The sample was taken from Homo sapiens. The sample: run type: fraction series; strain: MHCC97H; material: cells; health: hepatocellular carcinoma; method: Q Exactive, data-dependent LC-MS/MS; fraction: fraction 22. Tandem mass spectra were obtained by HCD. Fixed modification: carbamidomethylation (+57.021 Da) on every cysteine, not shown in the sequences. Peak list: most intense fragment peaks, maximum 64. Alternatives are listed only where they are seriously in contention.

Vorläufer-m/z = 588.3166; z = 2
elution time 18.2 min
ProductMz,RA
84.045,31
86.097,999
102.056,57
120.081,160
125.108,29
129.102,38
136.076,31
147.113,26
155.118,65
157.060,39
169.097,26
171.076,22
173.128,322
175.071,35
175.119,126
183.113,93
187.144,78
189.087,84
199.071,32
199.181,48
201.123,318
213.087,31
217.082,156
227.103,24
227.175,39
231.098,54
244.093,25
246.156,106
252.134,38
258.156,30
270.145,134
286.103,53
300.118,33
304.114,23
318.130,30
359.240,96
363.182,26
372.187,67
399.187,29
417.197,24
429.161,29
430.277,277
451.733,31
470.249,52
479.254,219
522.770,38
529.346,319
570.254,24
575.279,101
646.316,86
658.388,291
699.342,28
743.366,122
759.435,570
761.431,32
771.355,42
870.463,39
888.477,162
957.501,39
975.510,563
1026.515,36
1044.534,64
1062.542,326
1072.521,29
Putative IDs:
- LSSETEVALAR 0.99
Modified residues: none; Chemical formula: C49H86N14O19; Calculated mass: 1174.6194 Da; Precursor mass error: -0.6 ppm; Source protein: Microtubule-associated protein 4 (MAP4, P27816); Protein positions: 438-448; Species: Homo sapiens; Neutral mass: 1174.619 Da
Peak identities:
* 84.045 = E-H2O immonium
* 86.097 = L/I immonium
* 102.056 = E immonium
* 157.060 = int. SS-H2O
* 173.128 = a2
* 175.071 = int. SS
* 175.119 = y1
* 183.113 = b2-H2O
* 189.087 = int. SE-CO
* 199.071 = int. SE-H2O
* 201.123 = b2
* 213.087 = int. ET-H2O
* 217.082 = int. SE
* 231.098 = int. ET
* 246.156 = y2
* 270.145 = b3-H2O
* 286.103 = int. SSE-H2O
* 300.118 = int. SET-H2O
* 304.114 = int. SSE
* 318.130 = int. SET
* 359.240 = y3
* 399.187 = b4-H2O
* 417.197 = b4
* 430.277 = y4
* 479.254 = y9-H2O(2+)
* 522.770 = y10-H2O(2+)
* 529.346 = y5
* 658.388 = y6
* 759.435 = y7
* 870.463 = y8-H2O
* 888.477 = y8
* 957.501 = y9-H2O
* 975.510 = y9
* 1044.534 = y10-H2O
* 1062.542 = y10